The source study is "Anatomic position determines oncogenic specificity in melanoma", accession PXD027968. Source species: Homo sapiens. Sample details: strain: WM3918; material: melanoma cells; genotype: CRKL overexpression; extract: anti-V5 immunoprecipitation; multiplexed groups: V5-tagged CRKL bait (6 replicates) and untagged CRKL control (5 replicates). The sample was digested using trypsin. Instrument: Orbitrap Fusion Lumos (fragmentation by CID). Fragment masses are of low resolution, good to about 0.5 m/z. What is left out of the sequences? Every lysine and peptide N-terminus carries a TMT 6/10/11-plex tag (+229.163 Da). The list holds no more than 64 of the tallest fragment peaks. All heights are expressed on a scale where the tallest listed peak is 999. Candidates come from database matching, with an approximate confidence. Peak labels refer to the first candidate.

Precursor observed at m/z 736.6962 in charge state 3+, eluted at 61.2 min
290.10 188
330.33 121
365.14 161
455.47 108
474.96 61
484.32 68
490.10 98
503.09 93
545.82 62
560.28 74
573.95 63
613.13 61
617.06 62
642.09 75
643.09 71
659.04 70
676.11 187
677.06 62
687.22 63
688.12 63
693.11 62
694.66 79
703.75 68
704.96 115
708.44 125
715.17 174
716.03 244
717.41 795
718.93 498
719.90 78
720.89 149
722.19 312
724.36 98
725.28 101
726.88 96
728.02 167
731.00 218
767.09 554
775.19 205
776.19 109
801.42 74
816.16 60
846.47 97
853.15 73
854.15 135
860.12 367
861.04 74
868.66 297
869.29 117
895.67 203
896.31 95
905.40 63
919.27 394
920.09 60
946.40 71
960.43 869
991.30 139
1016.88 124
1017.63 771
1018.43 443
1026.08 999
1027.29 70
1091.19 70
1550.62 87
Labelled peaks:
290.10 y2
330.33 b4 2+
490.10 y4
503.09 b3
545.82 y9 2+
642.09 b4-NH3
676.11 y5
677.06 y5 isotope
708.44 b12-H2O 2+
717.41 b12 2+
726.88 y13 2+
731.00 parent-H2O 3+
767.09 b13 2+
775.19 y6
776.19 y6 isotope
853.15 y15 2+
860.12 b14 2+
895.67 b15 2+
960.43 b16 2+
991.30 y8
1017.63 b17 2+
Sequence: GSERPSTSSVSEVWAEDR - near certain
Calculated monoisotopic mass: 2207.0657 Da; Share of listed intensity explained: 46%; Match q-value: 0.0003; From protein: Tudor domain-containing protein 3 (TDRD3, Q9H7E2); Organism: Homo sapiens; Precursor neutral mass: 2207.067 Da; Stretches of unproven order: G1-E3, S6-S9, S11-E12